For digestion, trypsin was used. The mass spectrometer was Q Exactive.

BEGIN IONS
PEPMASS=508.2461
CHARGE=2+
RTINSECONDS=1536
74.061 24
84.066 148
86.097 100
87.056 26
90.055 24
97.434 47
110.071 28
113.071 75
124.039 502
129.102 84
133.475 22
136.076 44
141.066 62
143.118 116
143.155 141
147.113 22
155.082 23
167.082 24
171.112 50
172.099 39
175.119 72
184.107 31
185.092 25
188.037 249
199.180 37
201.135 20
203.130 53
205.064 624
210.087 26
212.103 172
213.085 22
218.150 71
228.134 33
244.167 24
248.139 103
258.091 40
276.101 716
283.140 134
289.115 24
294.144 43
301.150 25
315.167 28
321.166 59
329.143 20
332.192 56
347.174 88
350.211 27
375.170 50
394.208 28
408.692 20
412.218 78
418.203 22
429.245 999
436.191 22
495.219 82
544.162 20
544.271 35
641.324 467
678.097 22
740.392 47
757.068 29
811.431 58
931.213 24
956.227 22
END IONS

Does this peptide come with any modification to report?
Yes, modified as follows: oxidation on M2.

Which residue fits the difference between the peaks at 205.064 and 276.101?
Peak-to-peak difference 71.037; matches alanine (A), residue mass 71.037.

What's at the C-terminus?
K, that is, lysine.

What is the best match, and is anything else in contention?
GM[Oxidation]AVPDPNAK
Certainty: 99%

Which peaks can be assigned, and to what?
N immonium (87.06); y1-H2O (129.10); b2-CH4SO (141.07); int. AV-CO (143.12); y1 (147.11); int. AV (171.11); int. PD-CO (185.09); b2 (205.06); b3-CH4SO (212.10); int. PD (213.09); y2 (218.15); b3-H2O (258.09); b3 (276.10); int. PNA (283.14); y3-NH3 (315.17); y6^2 (321.17); y3 (332.19); a4 (347.17); b4 (375.17); y4-NH3 (412.22); y4 (429.25); int. PDPNA (495.22); y5 (544.27); y6 (641.32); y7 (740.39); y8 (811.43)